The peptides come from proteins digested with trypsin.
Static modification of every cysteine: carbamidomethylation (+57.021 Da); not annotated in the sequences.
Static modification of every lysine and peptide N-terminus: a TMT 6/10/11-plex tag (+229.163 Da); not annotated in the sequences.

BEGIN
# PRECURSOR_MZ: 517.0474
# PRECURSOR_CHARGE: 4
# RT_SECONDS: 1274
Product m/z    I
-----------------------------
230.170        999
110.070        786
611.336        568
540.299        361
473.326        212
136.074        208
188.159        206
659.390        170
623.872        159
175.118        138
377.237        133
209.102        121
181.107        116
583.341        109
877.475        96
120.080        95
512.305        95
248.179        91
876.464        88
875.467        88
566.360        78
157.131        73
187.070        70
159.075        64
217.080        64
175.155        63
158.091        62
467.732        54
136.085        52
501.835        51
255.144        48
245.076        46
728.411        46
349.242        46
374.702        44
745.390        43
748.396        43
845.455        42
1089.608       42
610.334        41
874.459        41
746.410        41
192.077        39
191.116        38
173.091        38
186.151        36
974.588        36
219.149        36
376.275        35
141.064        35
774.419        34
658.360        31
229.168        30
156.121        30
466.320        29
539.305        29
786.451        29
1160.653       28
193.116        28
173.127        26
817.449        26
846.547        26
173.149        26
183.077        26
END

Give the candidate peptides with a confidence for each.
{"FYAHADEATKPK": "99%"}

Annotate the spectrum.
| m/z | ion |
|---|---|
| 110.07 | H immonium |
| 120.08 | F immonium |
| 136.07 | Y immonium |
| 159.08 | int(AD-CO) |
| 173.09 | int(AT) |
| 181.11 | int(AH-CO) |
| 187.07 | int(AD) |
| 209.10 | int(AH) |
| 217.08 | int(DE-CO) |
| 230.17 | intact tag |
| 245.08 | int(DE) |
| 349.24 | a1 |
| 374.70 | b4 2+ |
| 376.28 | y1 |
| 377.24 | b1 |
| 466.32 | y4 2+ |
| 467.73 | b6 2+ |
| 473.33 | y2 |
| 501.84 | y5 2+ |
| 512.31 | a2 |
| 540.30 | b2 |
| 566.36 | y6 2+ |
| 583.34 | a3 |
| 611.34 | b3 |
| 623.87 | y7 2+ |
| 659.39 | y8 2+ |
| 748.40 | b4 |
| 845.46 | b11 2+ |

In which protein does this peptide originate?
Small ribosomal subunit protein uS17c (HaLaN_18089, A0A699ZDV2, Haematococcus lacustris), residues 99 to 110 (other genes whose proteins hold it: 1).

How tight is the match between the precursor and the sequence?
Error -0.4 ppm vs. calculated m/z 517.0476.

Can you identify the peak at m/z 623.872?
The identity of the m/z 623.872 peak is y7 2+: the last 7 residues (DEATKPK), charge 2+.